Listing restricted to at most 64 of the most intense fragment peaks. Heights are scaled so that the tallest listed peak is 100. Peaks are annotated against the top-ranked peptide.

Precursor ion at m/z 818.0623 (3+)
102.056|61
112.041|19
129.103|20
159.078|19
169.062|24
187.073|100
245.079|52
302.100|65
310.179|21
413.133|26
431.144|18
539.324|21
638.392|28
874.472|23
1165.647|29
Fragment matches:
mz,ion
310.179,y2 +YK
539.324,y4 +TK
638.392,y5 +V
1165.647,y10
187.073,b2 +(ac)-SG
431.144,b4 +ED
129.103,y1-H2O
874.472,y15-NH3++
169.062,b2-H2O
413.133,b4-H2O
102.056,a1
159.078,a2
245.079,int ED
302.100,int GED
Putative peptide: (ac)-SGEDEQQEQTIAEDLVVTKYK (prob. 90%)
Elemental formula: C104H166N26O42 | Explained intensity: 96% | Bonds covered: 6 of 20 | Order not shown by the fragments: S1-G2, E3-D4, E5-I11, A12-V16, T18-K19, Y20-K21

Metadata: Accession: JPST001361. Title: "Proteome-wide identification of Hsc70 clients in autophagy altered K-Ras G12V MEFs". Organism(s): Mus musculus. Sample details: strain: mouse embryonic fibroblasts, K-Ras G12V; material: cells; extract: Hsc70 co-immunoprecipitation. Enzyme: trypsin. Data were collected on Q Exactive.